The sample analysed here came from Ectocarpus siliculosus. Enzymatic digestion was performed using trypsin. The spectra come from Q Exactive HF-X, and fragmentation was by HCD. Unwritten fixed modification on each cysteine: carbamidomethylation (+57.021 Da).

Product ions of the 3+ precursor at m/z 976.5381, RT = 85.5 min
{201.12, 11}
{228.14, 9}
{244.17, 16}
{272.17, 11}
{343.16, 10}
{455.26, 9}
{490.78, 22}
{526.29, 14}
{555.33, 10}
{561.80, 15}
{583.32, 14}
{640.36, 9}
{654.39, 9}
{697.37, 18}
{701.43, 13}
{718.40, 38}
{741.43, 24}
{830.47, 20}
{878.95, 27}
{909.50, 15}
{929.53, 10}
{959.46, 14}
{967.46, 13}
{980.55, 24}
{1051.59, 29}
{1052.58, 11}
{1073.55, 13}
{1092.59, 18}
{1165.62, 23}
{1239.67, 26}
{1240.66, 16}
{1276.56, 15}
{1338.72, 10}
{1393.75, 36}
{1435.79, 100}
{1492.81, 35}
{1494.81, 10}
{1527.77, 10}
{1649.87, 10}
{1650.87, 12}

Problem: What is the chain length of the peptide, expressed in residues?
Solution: It has 27 residues.

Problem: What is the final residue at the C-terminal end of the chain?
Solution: It is arginine (R).

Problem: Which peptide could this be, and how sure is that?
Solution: RLGLDVSPAAANIDVPVFYVEGLEVKR, probability 99%

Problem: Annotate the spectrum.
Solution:
228.14  internal NI
343.16  internal NID
455.26  b9^2
490.78  b10^2
526.29  b11^2
555.33  b5
583.32  b12^2
654.39  b6
697.37  b14^2
701.43  y6
718.40  y12^2
741.43  b7
830.47  y7
909.50  b9
929.53  y8
980.55  b10
1051.59  b11
1092.59  y9
1165.62  b12
1239.67  y10
1338.72  y11
1393.75  b14
1435.79  y12
1492.81  b15
1649.87  y14
1650.87  y14 13C